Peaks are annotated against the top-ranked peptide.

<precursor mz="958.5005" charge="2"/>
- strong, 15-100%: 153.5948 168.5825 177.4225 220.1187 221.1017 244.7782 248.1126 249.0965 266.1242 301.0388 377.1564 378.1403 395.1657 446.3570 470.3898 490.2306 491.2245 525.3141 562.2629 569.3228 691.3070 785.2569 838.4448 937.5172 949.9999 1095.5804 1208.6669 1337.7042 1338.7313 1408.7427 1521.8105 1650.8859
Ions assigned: 525.3141 = y5, 838.4448 = y8 +ANQ, 937.5172 = y9 +V, 1095.5804 = y11 +GT, 1208.6669 = y12 +L, 1337.7042 = y13 +E, 1408.7427 = y14 +A, 1521.8105 = y15 +L, 1650.8859 = y16 +E, 266.1242 = b2 +QH, 395.1657 = b3 +E, 248.1126 = b2-H2O, 249.0965 = b2-NH3, 377.1564 = b3-H2O, 378.1403 = b3-NH3, 490.2306 = b4-H2O, 491.2245 = b4-NH3, 562.2629 = b5-NH3, 691.3070 = b6-NH3, 949.9999 = parent-NH3(2+)
Candidate sequences: {"QHELAELGTVANQPGPVR": 0.99}
PTMs: none
Chemical formula: C82H134N26O27
Matched intensity: 80%
Cleavages seen: 9 of 17
From protein: DUF3209 domain-containing protein (NITMOv2_1591, A0A0K2GAP3)
Residues: 26-43
Precursor neutral mass: 1914.986 Da
Order taken from the database: Q1-H2, G8-T9, A11-Q13, P14-R18

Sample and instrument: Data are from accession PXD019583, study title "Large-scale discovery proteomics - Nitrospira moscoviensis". Taxon: Nitrospira moscoviensis. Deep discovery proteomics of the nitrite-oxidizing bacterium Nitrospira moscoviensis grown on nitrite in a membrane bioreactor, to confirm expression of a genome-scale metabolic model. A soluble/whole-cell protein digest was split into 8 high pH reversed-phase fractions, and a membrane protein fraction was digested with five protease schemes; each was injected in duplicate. Conditions of this sample: run type: fraction series; strain: M-1; genome: NZ_CP011801.1; material: cells; medium: NOB mineral salts medium with nitrite; setting: membrane bioreactor, steady state; extract: soluble protein fraction, high pH reversed-phase fractionated; fraction: high pH fraction 8. Cleavage enzyme: trypsin. Tandem mass spectra were obtained on Q Exactive.